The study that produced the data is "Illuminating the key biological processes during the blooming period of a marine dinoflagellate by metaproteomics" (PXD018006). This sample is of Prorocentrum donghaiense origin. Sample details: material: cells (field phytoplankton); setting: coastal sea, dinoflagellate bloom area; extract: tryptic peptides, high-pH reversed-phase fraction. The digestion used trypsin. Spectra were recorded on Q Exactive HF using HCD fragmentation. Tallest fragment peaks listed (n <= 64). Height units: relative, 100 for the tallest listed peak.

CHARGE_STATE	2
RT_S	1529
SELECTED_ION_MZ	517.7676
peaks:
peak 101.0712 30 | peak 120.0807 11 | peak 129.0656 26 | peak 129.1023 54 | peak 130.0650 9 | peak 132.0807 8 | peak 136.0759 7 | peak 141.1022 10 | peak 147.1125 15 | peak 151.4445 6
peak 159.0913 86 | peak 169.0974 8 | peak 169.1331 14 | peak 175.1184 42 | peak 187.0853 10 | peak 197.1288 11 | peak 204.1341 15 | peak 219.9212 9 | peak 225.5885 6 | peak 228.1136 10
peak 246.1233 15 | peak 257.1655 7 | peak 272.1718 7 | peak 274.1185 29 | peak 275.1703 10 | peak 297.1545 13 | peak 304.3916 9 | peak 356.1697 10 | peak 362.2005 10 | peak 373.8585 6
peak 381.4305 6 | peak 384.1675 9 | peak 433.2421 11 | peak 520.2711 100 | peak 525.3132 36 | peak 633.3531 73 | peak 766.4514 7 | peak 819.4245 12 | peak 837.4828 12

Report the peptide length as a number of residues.
Peptide length = 11 residues.

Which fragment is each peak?
147.1125 is y1 +K | 204.1341 is y2 +G | 275.1703 is y3 +A | 362.2005 is y4 +S | 433.2421 is y5 +A | 520.2711 is y6 +S | 633.3531 is y7 +I | 819.4245 is y8 +W | 129.0656 is b2 +GA | 129.1023 is y1-H2O | 384.1675 is b4-H2O | 101.0712 is a2 | 246.1233 is SW-CO internal | 274.1185 is SW internal | 159.0913 is Imm-W

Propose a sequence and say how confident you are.
- GASWISASAGK | 0.99

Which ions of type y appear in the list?
y1, y2, y3, y4, y5, y6, y7 and y8.